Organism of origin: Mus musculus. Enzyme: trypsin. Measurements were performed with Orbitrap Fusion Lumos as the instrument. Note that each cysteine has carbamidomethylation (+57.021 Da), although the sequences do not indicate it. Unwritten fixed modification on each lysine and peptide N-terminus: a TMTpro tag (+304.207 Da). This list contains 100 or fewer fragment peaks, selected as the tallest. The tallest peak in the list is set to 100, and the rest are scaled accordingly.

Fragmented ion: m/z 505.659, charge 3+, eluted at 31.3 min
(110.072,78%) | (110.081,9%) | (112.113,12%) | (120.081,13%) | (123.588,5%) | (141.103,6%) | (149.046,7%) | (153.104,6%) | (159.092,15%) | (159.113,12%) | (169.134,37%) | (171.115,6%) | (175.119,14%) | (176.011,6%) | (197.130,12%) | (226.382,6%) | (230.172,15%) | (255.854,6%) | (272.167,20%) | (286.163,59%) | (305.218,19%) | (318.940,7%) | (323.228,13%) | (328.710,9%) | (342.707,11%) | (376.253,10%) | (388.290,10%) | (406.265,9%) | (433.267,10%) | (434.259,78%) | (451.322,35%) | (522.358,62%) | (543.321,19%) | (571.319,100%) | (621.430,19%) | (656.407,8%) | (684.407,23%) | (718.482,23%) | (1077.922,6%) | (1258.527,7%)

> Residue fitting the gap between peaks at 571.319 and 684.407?
Taking the difference yields 113.088, in agreement with leucine or isoleucine (L/I), residue mass 113.084.

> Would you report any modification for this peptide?
No, none.

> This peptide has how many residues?
The peptide is 8 residues long.

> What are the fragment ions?
b2 (571.319); imm. H (110.072); b1 (434.259); y2 (522.358); b2^2 (286.163); internal PV-CO (169.134); y1 (451.322); y4 (718.482); b3 (684.407); a2 (543.321); whole tag (305.218); y3 (621.430); internal PV (197.130); b3^2 (342.707); a1 (406.265); a3 (656.407); internal VA (171.115)

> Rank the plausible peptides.
EHLLPVAK, high, 99%